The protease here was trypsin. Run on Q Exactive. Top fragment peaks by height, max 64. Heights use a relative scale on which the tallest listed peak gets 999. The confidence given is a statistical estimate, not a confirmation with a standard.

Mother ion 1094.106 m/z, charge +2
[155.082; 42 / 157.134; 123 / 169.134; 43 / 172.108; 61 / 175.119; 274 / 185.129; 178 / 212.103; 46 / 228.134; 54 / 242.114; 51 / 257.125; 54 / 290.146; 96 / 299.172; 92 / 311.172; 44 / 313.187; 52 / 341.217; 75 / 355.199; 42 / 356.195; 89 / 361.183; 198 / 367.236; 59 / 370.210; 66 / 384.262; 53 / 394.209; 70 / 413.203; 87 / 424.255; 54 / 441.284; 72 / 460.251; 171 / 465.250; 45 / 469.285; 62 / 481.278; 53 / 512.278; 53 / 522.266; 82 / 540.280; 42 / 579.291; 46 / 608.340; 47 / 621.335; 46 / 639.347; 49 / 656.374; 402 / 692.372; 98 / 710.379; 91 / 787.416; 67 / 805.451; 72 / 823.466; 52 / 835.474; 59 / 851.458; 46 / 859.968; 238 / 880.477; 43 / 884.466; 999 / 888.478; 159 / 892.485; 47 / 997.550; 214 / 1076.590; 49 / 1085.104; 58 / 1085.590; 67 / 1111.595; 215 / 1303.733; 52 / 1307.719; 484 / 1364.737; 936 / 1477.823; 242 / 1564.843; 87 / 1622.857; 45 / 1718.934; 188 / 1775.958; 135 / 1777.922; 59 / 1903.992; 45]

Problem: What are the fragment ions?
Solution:
m/z 155.082: int GP
m/z 157.134: a2
m/z 175.119: y1
m/z 185.129: b2
m/z 212.103: int GPG
m/z 228.134: int NL
m/z 242.114: int PGS
m/z 290.146: y2
m/z 311.172: int PVN
m/z 341.217: b4
m/z 355.199: int PGSL
m/z 361.183: y3
m/z 367.236: int LGPV
m/z 424.255: int PVNL
m/z 441.284: a6
m/z 460.251: y4
m/z 469.285: b6
m/z 639.347: y6-NH3
m/z 656.374: y6
m/z 692.372: b9-H2O
m/z 710.379: b9
m/z 787.416: y7
m/z 805.451: b10-H2O
m/z 823.466: b10
m/z 851.458: y17-NH3(2+)
m/z 859.968: y17(2+)
m/z 880.477: b11
m/z 884.466: y8
m/z 888.478: y18(2+)
m/z 997.550: y9
m/z 1085.104: p-H2O(2+)
m/z 1085.590: p-NH3(2+)
m/z 1111.595: y10
m/z 1303.733: b15
m/z 1307.719: y12
m/z 1364.737: y13
m/z 1477.823: y14
m/z 1564.843: y15
m/z 1718.934: y17
m/z 1775.958: y18
m/z 1903.992: y20

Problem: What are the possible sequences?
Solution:
- AIVGAGPGSLGPVNLPMPVVADR: high

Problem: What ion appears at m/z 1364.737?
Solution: Ion: y13. m/z: 1364.737. Corresponds to the last 13 residues (GPVNLPMPVVADR), charge 1+.

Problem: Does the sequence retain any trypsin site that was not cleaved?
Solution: Zero.